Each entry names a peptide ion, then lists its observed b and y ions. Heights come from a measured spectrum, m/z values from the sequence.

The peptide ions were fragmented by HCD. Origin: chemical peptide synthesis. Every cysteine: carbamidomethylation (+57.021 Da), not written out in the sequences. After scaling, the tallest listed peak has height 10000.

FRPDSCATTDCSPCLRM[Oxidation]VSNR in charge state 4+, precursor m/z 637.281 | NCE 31
1151.479; 672 b10
935.404; 1315 b8
892.398; 986 y15^2
856.879; 4763 y14^2
834.356; 4932 b7
806.355; 9917 y13^2
763.319; 3101 b6
755.832; 10000 y12^2
698.318; 7656 y11^2
622.298; 856 y5
618.303; 5200 y10^2
603.289; 1981 b5
574.787; 6069 y9^2
526.260; 574 y8^2
516.257; 1511 b4
468.206; 3616 b8^2
465.881; 366 y11^3
417.682; 2312 b7^2
383.527; 414 y9^3
382.163; 1167 b6^2
304.177; 1472 b2
302.148; 462 b5^2
201.118; 354 b3^2
175.119; 1150 y1

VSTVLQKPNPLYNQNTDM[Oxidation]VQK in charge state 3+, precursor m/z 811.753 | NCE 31
1677.790; 3037 y14
1256.558; 7686 y10
1167.592; 3940 y20^2
1093.494; 10000 y9
1073.552; 3298 y18^2
1030.510; 4453 b18^2
1024.017; 6455 y17^2
979.451; 3052 y8
967.557; 7476 b9
903.446; 6050 y15^2
851.393; 7461 y7
737.350; 9653 y6
733.851; 3901 y12^2
636.302; 2969 y5
628.366; 1700 b6
521.275; 4897 y4
500.308; 3342 b5
484.282; 1940 b9^2
387.224; 3525 b4
374.240; 1969 y3
288.155; 6543 b3
275.171; 3833 y2
187.108; 6172 b2
147.113; 6851 y1

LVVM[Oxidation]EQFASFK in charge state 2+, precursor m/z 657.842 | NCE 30
1201.592; 913 y10
1102.524; 8877 y9
1003.455; 7905 y8
863.433; 165 b7
856.420; 9062 y7
727.377; 2795 y6
716.365; 307 b6
601.300; 527 y10^2
599.319; 2817 y5
588.306; 162 b5
551.766; 6279 y9^2
502.231; 2859 y8^2
459.264; 506 b4
452.250; 2172 y4
381.213; 3315 y3
312.228; 1438 b3
294.181; 1439 y2
213.160; 10000 b2
147.113; 1259 y1

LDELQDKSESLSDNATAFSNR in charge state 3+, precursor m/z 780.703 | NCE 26
1498.677; 162 y14
1460.675; 450 b13
1345.648; 408 b12
1282.602; 149 y12
1258.616; 1009 b11
1195.570; 163 y11
1145.532; 1639 b10
1114.009; 319 y20^2
1083.495; 1384 b20^2
1082.486; 2642 y10
1058.500; 1089 b9
1056.496; 522 y19^2
995.454; 1866 y9
991.974; 485 y18^2
982.958; 210 b18^2
935.432; 741 y17^2
929.457; 365 b8
909.424; 302 b17^2
880.427; 2214 y8
873.905; 268 b16^2
871.403; 703 y16^2
842.425; 459 b7
823.381; 3049 b15^2
813.890; 276 y15^2
787.863; 1013 b14^2
766.384; 3220 y7
730.841; 854 b13^2
714.330; 729 b6
695.347; 10000 y6
673.328; 499 b12^2
641.805; 164 y12^2
629.812; 263 b11^2
599.304; 834 b5
598.289; 241 y11^2
594.299; 5576 y5
573.270; 775 b10^2
541.747; 164 y10^2
529.754; 191 b9^2
523.262; 4834 y4
471.245; 1088 b4
376.194; 2175 y3
358.161; 2646 b3
348.177; 210 y6^2
289.162; 482 y2
229.118; 1771 b2
175.119; 243 y1

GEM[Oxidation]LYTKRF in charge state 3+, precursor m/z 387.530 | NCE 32
827.477; 2502 y6
714.393; 8701 y5
551.330; 10000 y4
487.760; 1351 y7^2
450.282; 2847 y3
414.242; 2173 y6^2
357.700; 3909 y5^2
322.187; 2109 y2
276.169; 703 y4^2
187.071; 1515 b2
166.086; 1033 y1

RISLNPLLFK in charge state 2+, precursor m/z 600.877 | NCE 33
1054.641; 1558 b9
1044.645; 105 y9
931.561; 120 y8
907.572; 5630 b8
844.529; 39 y7
794.488; 4937 b7
731.445; 61 y6
681.404; 209 b6
617.402; 620 y5
584.352; 10000 b5
527.824; 50 b9^2
520.349; 105 y4
470.309; 402 b4
454.290; 272 b8^2
407.265; 1370 y3
397.748; 949 b7^2
357.224; 137 b3
341.206; 3086 b6^2
294.181; 4988 y2
292.679; 894 b5^2
270.192; 49 b2
147.113; 2454 y1

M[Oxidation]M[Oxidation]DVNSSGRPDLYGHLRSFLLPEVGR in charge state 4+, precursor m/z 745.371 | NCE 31
985.036; 1312 y17^2
944.480; 1677 y25^3
895.468; 8833 y24^3
878.996; 1354 y15^2
857.126; 5430 y23^3
824.103; 10000 y22^3
786.089; 3213 y21^3
770.365; 917 b20^3
757.078; 2076 y20^3
728.068; 641 y19^3
657.027; 371 y17^3
557.304; 1447 y5
509.173; 534 b4
410.105; 1376 b3
331.209; 1127 y3
295.078; 1913 b2
279.156; 940 y5^2
175.119; 789 y1

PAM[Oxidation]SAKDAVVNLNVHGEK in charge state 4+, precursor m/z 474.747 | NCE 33
1009.543; 1649 y9
910.474; 3647 y8
887.429; 1505 b9
796.431; 3318 y7
788.361; 1311 b8
782.401; 883 b15^2
683.347; 7236 y6
664.337; 947 b13^2
647.841; 1725 y12^2
602.297; 1887 b6
600.309; 919 y17^3
569.304; 4709 y5
554.809; 891 y10^2
550.774; 3376 b11^2
505.275; 5093 y9^2
493.752; 1942 b10^2
474.928; 7319 y13^3
474.202; 1801 b5
470.236; 10000 y4
455.741; 2842 y8^2
444.218; 5806 b9^2
403.165; 1185 b4
398.719; 2108 y7^2
394.684; 4084 b8^2
370.208; 852 y10^3
359.165; 1677 b7^2
342.177; 1110 y6^2
333.177; 6450 y3
316.133; 3220 b3
285.156; 1185 y5^2
276.155; 641 y2
235.622; 1836 y4^2
169.097; 5249 b2
167.092; 355 y3^2
147.113; 6338 y1

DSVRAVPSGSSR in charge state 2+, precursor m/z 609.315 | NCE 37
1043.512; 339 b11
956.480; 466 b10
916.496; 37 y9
869.448; 626 b9
812.426; 326 b8
760.395; 2695 y8
725.394; 71 b7
689.358; 1492 y7
628.341; 2415 b6
590.289; 6699 y6
551.802; 10000 y11^2
529.273; 595 b5
508.286; 429 y10^2
493.237; 295 y5
478.743; 44 b10^2
458.752; 416 y9^2
458.236; 905 b4
435.227; 36 b9^2
406.717; 30 b8^2
406.204; 208 y4
363.201; 79 b7^2
349.183; 87 y3
314.674; 75 b6^2
302.135; 194 b3
295.648; 176 y6^2
262.151; 268 y2
203.066; 575 b2
175.119; 1913 y1

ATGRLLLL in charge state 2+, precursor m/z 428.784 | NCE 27
785.524; 1263 y7
725.467; 8267 b7
684.477; 4609 y6
627.455; 91 y5
612.383; 10000 b6
499.299; 961 b5
393.266; 266 y7^2
386.215; 507 b4
363.237; 462 b7^2
358.270; 35 y3
306.695; 1132 b6^2
250.153; 106 b5^2
245.186; 2786 y2
173.092; 1148 b2
132.102; 4861 y1